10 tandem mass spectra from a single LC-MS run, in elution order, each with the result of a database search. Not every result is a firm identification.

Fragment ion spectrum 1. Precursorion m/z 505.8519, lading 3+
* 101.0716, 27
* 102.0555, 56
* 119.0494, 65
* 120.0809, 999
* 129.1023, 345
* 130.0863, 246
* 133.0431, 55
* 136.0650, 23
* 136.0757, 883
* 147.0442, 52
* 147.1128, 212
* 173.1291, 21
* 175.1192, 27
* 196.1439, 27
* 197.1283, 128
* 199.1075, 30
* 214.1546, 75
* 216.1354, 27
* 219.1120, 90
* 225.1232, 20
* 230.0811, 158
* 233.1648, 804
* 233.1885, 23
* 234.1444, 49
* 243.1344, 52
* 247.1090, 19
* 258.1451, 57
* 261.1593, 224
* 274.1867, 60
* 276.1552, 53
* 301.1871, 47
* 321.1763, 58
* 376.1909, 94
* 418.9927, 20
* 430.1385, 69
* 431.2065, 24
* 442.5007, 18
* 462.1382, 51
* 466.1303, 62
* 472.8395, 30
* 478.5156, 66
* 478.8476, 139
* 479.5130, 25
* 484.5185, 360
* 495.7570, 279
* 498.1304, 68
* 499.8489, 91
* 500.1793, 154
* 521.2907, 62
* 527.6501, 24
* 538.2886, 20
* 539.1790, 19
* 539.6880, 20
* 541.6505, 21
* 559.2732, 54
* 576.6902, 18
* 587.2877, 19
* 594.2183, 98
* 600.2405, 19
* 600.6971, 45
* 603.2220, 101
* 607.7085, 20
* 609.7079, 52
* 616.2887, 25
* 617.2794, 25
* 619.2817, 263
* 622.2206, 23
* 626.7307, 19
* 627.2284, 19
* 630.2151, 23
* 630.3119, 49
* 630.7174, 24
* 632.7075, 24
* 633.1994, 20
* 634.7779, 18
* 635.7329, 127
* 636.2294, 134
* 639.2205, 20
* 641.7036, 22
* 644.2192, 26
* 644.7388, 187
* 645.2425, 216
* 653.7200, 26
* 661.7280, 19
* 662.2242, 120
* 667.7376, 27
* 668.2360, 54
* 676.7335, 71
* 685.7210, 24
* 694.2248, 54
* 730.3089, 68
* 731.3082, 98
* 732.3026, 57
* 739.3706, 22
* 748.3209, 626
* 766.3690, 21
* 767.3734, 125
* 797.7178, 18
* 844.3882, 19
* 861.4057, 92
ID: YM[Oxidation]C[Carbamidomethyl]ENQDSISSK, carrying a calcium ion in place of two protons (+37.947 Da) at an undetermined site
Match confidence: moderate, 65%
Could also be: none of these (very low, 35%)
Neutral mass: 1514.534 Da
Marked peaks: 101.0716 is imm Q; 129.1023 is y1-H2O; 130.0863 is y1-NH3; 133.0431 is imm C(cam); 136.0757 is imm Y; 147.1128 is y1; 216.1354 is y2-H2O; 234.1444 is y2; 247.1090 is b2-CH4SO; 321.1763 is y3; 484.5185 is precursor-CH4SO³⁺; 499.8489 is precursor-H2O³⁺; 500.1793 is precursor-NH3³⁺; 521.2907 is y5; 594.2183 is y10-H2O²⁺; 603.2220 is y10²⁺; 644.7388 is y11-CH4SO²⁺; 645.2425 is y11-CH4SO²⁺ M+1; 667.7376 is y11-H2O²⁺; 676.7335 is y11²⁺

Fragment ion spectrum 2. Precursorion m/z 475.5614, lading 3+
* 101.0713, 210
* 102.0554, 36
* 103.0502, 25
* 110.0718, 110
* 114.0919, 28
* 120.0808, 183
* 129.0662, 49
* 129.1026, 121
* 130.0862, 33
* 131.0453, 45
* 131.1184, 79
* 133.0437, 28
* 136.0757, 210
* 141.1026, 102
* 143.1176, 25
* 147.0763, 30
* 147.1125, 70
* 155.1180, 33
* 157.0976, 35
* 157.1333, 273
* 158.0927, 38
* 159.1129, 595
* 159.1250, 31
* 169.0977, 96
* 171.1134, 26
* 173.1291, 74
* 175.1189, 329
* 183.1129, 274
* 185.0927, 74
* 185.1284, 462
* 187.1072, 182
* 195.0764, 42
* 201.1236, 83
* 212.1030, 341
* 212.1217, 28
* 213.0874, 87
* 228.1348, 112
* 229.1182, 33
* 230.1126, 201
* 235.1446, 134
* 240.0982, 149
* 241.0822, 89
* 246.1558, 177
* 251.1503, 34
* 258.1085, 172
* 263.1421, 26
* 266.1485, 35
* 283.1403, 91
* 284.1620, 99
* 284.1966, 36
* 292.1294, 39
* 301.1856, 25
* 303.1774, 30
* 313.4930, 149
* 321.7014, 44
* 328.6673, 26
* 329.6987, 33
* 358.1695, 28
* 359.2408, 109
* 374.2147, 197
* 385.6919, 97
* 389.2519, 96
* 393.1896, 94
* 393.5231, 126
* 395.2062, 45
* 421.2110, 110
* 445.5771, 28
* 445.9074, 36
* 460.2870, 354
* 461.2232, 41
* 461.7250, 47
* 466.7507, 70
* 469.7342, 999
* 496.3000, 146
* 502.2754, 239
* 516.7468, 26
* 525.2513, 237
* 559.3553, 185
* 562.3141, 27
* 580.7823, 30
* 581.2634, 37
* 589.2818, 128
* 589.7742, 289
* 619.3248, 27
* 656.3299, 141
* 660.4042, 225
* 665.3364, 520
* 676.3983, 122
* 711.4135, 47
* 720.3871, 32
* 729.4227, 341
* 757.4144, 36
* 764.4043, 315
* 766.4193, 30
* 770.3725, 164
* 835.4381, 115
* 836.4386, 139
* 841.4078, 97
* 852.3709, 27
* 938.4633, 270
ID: [Carbamyl]-SVQEPANC[Carbamidomethyl]HLAR
Match confidence: high, 85%
Could also be: none of these (very low, 15%)
Mods: carbamylation on the N-terminus and carbamidomethylation on C8
Neutral mass: 1423.662 Da
Residues the ladder does not order: none
Marked peaks: 101.0713 is imm Q; 102.0554 is imm E; 103.0502 is a1; 110.0718 is imm H; 131.0453 is b1; 133.0437 is imm C(cam); 158.0927 is y1-NH3; 175.1189 is y1; 212.1030 is b2-H2O; 230.1126 is b2; 246.1558 is y2; 283.1403 is PAN internal; 328.6673 is y5²⁺; 358.1695 is b3; 359.2408 is y3; 385.6919 is y6²⁺; 421.2110 is y7²⁺; 461.2232 is y8-NH3²⁺; 461.7250 is y8-NH3²⁺ M+1; 469.7342 is y8²⁺; 496.3000 is y4; 525.2513 is y9-H2O²⁺; 581.2634 is b10-H2O²⁺; 589.2818 is y10-H2O²⁺; 589.7742 is y10-NH3²⁺; 656.3299 is y5; 770.3725 is y6; 841.4078 is y7; 938.4633 is y8

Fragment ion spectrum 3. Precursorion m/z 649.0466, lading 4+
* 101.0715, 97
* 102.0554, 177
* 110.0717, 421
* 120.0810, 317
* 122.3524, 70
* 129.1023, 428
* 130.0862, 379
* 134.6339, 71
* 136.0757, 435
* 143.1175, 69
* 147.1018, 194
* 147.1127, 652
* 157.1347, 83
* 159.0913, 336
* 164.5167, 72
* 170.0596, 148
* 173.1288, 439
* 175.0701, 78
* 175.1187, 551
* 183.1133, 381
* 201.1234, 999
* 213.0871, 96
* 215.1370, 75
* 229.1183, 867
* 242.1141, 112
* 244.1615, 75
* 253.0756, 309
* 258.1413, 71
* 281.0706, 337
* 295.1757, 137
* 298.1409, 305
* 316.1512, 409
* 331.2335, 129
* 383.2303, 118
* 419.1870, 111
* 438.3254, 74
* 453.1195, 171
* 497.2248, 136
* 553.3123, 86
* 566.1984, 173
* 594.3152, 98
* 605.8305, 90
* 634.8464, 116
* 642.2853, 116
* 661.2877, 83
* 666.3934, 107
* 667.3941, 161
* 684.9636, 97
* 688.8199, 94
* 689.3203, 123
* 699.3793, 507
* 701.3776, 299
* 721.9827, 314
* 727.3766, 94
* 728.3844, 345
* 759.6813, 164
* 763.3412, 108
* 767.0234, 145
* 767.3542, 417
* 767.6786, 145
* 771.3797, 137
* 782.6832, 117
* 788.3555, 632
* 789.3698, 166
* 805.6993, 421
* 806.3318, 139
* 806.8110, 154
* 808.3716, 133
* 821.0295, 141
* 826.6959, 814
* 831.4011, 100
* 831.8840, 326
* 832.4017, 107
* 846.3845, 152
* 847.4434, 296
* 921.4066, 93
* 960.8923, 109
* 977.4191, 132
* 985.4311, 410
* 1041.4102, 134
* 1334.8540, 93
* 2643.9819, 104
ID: IDSLLENDRQQTHMM[Oxidation]DVMQDR via the M+2 peak
Match confidence: low, 55%
Could also be: IDSLLENDRQQTHM[Oxidation]MDVMQDR via the M+2 peak (very low, 30%); IDSLLENDRQQTHMMDVM[Oxidation]QDR via the M+2 peak (very low, 5%)
These differ only in where the modification sits.
Neutral mass: 2592.157 Da (M+2 peak)
Marked peaks (best match): 101.0715 is imm Q; 102.0554 is imm E; 110.0717 is imm H; 175.1187 is y1; 201.1234 is a2; 229.1183 is b2; 298.1409 is b3-H2O; 316.1512 is b3; 763.3412 is y6; 788.3555 is y19³⁺; 826.6959 is y20³⁺; 832.4017 is b14-H2O²⁺; 846.3845 is y13²⁺; 977.4191 is y8-CH4SO; 1041.4102 is y8

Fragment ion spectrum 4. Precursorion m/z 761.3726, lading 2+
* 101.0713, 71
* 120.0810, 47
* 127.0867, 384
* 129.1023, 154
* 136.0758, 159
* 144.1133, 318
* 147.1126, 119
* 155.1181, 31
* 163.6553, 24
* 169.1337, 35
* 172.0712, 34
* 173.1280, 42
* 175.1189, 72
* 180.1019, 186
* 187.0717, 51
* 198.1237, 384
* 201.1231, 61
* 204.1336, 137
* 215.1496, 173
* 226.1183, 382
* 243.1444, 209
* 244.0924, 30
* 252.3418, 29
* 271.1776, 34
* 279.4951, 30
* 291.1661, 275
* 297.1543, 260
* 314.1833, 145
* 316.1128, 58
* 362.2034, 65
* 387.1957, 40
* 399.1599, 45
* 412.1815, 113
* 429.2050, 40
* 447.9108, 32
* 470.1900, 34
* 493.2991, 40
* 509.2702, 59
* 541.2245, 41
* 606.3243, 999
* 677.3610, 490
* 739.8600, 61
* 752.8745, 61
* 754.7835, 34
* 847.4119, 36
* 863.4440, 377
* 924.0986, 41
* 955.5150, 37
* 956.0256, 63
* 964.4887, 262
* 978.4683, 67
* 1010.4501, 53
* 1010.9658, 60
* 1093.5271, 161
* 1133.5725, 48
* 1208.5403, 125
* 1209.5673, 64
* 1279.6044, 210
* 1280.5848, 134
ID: [Carbamyl]-KAADETWAPFASGK
Match confidence: moderate, 80%
Could also be: K[Carbamyl]AADETWAPFASGK (very low, 10%)
These differ only in where the modification sits.
Neutral mass: 1520.731 Da
Marked peaks (best match): 120.0810 is imm F; 129.1023 is y1-H2O; 144.1133 is a1; 147.1126 is y1; 187.0717 is AD internal; 204.1336 is y2; 215.1496 is a2; 226.1183 is b2-NH3; 243.1444 is b2; 291.1661 is y3; 297.1543 is b3-NH3; 314.1833 is b3; 316.1128 is ADE internal; 362.2034 is y4; 412.1815 is b4-NH3; 429.2050 is b4; 509.2702 is y5; 541.2245 is b5-NH3; 606.3243 is y6; 677.3610 is y7; 863.4440 is y8; 964.4887 is y9; 1093.5271 is y10; 1208.5403 is y11; 1279.6044 is y12

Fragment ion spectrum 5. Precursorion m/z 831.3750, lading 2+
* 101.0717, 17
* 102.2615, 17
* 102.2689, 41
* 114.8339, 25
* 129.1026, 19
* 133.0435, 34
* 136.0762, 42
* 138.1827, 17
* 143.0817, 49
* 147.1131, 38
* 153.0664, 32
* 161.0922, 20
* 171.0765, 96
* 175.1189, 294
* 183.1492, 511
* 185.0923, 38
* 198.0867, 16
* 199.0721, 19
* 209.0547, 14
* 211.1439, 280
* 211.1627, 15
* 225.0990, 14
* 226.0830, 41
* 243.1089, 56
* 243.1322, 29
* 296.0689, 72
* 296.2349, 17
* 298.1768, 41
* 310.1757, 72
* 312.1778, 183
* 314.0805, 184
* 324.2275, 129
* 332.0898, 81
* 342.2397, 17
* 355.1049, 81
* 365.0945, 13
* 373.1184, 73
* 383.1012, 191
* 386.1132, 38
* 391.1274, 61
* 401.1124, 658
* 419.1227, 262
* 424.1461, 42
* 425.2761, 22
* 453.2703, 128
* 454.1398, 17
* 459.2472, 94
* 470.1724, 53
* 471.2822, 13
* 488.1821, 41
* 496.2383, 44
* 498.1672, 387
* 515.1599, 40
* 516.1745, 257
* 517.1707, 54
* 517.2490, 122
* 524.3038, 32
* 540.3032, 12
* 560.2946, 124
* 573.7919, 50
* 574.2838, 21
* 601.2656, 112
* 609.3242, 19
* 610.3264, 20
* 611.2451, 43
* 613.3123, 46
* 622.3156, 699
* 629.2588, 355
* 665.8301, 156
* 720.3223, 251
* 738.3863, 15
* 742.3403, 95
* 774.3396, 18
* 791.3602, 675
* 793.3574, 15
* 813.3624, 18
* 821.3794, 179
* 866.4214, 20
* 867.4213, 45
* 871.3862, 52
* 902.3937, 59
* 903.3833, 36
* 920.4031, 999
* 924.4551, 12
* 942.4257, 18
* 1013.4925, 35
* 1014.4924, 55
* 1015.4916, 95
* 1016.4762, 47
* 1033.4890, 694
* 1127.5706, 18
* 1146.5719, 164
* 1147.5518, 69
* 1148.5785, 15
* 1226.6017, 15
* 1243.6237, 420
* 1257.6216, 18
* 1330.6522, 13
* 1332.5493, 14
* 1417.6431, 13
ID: C[Pyro-carbamidomethyl]STSPLLEAC[Carbamidomethyl]TFHR
Match confidence: moderate, 70%
Could also be: none of these (very low, 30%)
Neutral mass: 1660.735 Da
Marked peaks: 133.0435 is imm C(cam); 175.1189 is y1; 183.1492 is PL-CO internal; 185.0923 is SP internal; 211.1439 is PL internal; 243.1322 is LE internal; 298.1768 is SPL internal; 312.1778 is y2; 314.0805 is b3-H2O; 324.2275 is PLL internal; 332.0898 is b3; 391.1274 is a4; 401.1124 is b4-H2O; 419.1227 is b4; 453.2703 is PLLE internal; 459.2472 is y3; 488.1821 is a5; 498.1672 is b5-H2O; 516.1745 is b5; 517.2490 is y8²⁺; 524.3038 is PLLEA internal; 560.2946 is y4; 573.7919 is y9²⁺; 601.2656 is a6; 611.2451 is b6-H2O; 613.3123 is y10-H2O²⁺; 622.3156 is y10²⁺; 629.2588 is b6; 665.8301 is y11²⁺; 720.3223 is y5; 742.3403 is b7; 774.3396 is y6-NH3; 791.3602 is y6; 871.3862 is b8; 902.3937 is y7-H2O; 903.3833 is y7-NH3; 920.4031 is y7; 942.4257 is b9; 1033.4890 is y8; 1146.5719 is y9; 1226.6017 is y10-NH3; 1243.6237 is y10; 1330.6522 is y11; 1332.5493 is b12-H2O

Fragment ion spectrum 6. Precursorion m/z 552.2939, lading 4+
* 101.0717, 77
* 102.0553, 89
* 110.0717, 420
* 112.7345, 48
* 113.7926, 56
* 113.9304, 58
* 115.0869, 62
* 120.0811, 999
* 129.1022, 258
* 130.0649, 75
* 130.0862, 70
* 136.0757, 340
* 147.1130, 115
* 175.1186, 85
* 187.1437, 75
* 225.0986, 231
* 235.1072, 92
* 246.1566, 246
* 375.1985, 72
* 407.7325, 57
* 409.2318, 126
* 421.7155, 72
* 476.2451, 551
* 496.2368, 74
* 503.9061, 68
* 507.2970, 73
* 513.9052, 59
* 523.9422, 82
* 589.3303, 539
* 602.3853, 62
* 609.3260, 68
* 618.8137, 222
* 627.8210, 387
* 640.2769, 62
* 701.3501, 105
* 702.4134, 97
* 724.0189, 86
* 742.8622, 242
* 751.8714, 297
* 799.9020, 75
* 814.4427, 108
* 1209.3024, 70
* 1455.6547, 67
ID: HSGLAGRYPLSDFTLLTEAR via the M+2 peak
Match confidence: very high, 99%
Mods: none
Neutral mass: 2205.146 Da (M+2 peak)
Residues the ladder does not order: H1-S2, G3-Y8, P9-D12
Marked peaks: 102.0553 is imm E; 110.0717 is imm H; 120.0811 is imm F; 136.0757 is imm Y; 175.1186 is y1; 225.0986 is b2; 246.1566 is y2; 375.1985 is y3; 421.7155 is b8²⁺; 476.2451 is y4; 589.3303 is y5; 618.8137 is b12-H2O²⁺; 627.8210 is b12²⁺; 701.3501 is b13²⁺; 702.4134 is y6; 742.8622 is b14-H2O²⁺; 751.8714 is b14²⁺; 799.9020 is b15-NH3²⁺

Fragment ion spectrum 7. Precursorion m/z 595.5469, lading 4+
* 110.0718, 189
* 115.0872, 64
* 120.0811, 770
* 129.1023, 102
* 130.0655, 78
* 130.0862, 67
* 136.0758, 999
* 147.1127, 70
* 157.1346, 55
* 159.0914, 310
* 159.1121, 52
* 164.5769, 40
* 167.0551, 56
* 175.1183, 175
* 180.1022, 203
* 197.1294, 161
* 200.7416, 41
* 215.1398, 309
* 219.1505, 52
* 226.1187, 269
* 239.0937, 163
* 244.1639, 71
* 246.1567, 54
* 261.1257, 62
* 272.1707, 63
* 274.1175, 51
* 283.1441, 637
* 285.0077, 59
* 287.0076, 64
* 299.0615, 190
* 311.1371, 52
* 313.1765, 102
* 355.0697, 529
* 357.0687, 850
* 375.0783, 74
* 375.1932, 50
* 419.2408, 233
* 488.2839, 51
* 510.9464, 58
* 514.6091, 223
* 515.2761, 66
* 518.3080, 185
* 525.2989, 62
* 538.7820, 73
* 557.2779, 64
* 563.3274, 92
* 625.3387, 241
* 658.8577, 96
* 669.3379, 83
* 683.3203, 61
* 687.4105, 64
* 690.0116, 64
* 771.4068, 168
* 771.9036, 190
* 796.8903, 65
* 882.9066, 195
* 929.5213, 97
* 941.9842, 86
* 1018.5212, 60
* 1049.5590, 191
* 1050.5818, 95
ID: FYWSVMGSNKEPDLVHLEAR via the M+1 peak
Match confidence: high, 90%
Mods: none
Neutral mass: 2378.158 Da (M+1 peak)
Residues the ladder does not order: F1-Y2, W3-V5, M6-E11, P12-V15
Marked peaks: 110.0718 is imm H; 120.0811 is imm F; 136.0758 is imm Y; 159.0914 is imm W; 175.1183 is y1; 246.1567 is y2; 274.1175 is WS internal; 283.1441 is a2; 311.1371 is b2; 313.1765 is y5²⁺; 375.1932 is y3; 488.2839 is y4; 525.2989 is y9²⁺; 625.3387 is y5; 683.3203 is b5; 690.0116 is y18³⁺; 1049.5590 is y9

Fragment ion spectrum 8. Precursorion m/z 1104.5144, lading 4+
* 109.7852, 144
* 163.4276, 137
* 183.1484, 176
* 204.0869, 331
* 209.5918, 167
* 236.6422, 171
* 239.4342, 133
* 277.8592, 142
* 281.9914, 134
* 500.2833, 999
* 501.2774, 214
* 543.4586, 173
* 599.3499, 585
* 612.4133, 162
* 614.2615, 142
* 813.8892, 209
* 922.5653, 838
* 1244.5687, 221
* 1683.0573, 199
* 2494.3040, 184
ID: VRAEGQLC[Carbamidomethyl]ESNPNLGYPC[Carbamidomethyl]NHVMLSC[Carbamidomethyl]C[Carbamidomethyl]EGEEPLIVPEVR via the M+2 peak
Match confidence: low, 55%
Could also be: none of these (low, 45%)
Neutral mass: 4414.028 Da (M+2 peak)
Marked peaks: 500.2833 is y4; 599.3499 is y5; 922.5653 is y8; 1244.5687 is b11

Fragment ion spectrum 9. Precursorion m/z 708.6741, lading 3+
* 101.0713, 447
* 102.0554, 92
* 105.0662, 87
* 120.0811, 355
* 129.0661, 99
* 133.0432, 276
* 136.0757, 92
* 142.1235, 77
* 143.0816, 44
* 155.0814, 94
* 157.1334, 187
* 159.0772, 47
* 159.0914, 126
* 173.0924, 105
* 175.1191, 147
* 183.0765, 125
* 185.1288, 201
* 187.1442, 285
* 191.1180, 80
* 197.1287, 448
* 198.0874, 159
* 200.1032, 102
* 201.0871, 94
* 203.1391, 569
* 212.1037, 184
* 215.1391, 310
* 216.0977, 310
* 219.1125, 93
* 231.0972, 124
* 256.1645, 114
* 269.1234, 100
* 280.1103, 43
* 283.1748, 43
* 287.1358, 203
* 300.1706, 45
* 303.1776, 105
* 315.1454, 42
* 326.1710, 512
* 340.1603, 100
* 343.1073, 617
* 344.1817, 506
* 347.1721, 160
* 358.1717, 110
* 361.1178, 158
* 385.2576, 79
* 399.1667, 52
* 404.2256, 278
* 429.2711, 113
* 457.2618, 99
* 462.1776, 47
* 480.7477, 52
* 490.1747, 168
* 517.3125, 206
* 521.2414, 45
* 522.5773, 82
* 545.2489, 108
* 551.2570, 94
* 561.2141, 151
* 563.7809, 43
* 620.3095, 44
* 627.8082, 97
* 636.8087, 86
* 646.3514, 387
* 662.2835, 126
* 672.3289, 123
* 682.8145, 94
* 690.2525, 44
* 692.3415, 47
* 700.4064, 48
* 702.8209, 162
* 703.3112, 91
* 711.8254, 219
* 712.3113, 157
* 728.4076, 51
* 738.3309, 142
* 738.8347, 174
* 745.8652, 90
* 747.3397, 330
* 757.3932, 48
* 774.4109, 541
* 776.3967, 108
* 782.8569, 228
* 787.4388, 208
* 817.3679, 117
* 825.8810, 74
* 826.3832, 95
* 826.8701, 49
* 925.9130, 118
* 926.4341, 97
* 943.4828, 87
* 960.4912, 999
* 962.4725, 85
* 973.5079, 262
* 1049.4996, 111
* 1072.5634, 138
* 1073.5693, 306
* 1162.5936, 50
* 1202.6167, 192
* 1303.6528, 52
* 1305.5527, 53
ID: EAC[Carbamidomethyl]FAEEGPK[Carbamidomethyl]FVAASQAALA
Match confidence: very low, 35%
Could also be: none of these (moderate, 65%)
Neutral mass: 2123.000 Da
Marked peaks: 101.0713 is imm Q; 102.0554 is a1; 120.0811 is imm F; 133.0432 is imm C(cam); 173.0924 is a2; 183.0765 is b2-H2O; 185.1288 is y2-H2O; 201.0871 is b2; 203.1391 is y2; 256.1645 is y3-H2O; 269.1234 is ASQ-H2O internal; 287.1358 is ASQ internal; 343.1073 is b3-H2O; 358.1717 is AASQ internal; 361.1178 is b3; 490.1747 is b4-H2O; 561.2141 is b5-H2O; 662.2835 is b11²⁺; 690.2525 is b6-H2O; 702.8209 is b12-H2O²⁺; 703.3112 is b12-NH3²⁺; 711.8254 is b12²⁺; 738.3309 is b13-H2O²⁺; 738.8347 is b13-NH3²⁺; 747.3397 is b13²⁺; 782.8569 is b14²⁺; 817.3679 is b15-H2O²⁺; 826.3832 is b15²⁺; 925.9130 is b17²⁺; 962.4725 is y18²⁺; 1305.5527 is b11-H2O

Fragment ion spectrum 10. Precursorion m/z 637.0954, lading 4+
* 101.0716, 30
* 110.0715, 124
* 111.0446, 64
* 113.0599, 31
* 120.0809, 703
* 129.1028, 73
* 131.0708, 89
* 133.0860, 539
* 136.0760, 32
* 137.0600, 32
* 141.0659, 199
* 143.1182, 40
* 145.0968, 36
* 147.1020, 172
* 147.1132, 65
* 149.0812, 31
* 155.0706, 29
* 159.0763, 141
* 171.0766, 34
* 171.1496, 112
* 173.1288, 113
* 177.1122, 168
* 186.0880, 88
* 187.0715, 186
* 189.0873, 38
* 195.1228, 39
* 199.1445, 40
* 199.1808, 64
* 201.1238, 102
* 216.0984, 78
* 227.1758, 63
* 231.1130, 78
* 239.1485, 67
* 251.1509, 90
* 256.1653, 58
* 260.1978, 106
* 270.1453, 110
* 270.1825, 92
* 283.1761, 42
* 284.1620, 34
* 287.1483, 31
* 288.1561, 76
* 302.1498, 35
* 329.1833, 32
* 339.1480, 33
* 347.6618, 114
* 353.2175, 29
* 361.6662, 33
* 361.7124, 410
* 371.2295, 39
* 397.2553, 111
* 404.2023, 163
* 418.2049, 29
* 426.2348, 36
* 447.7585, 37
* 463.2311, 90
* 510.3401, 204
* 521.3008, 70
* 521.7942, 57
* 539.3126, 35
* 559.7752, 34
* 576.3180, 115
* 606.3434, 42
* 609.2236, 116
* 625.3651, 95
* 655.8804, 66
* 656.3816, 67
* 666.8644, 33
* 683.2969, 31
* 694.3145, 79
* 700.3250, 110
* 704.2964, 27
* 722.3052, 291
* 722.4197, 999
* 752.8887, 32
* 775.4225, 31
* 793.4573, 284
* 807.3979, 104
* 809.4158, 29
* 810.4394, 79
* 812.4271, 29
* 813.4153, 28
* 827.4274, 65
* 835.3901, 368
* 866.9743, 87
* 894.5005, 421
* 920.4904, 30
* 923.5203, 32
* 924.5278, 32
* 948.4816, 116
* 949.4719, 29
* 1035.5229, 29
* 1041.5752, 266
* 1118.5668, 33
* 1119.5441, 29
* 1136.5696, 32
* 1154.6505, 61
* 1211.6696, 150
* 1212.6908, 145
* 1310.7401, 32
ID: unassigned
Neutral mass: 2544.352 Da

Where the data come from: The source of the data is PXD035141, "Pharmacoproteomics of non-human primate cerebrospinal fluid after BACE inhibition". The specimen is from Macaca mulatta. Experimental condition: material: cerebrospinal fluid. The protease here was trypsin. Spectra were acquired by HCD fragmentation; the instrument was Q Exactive.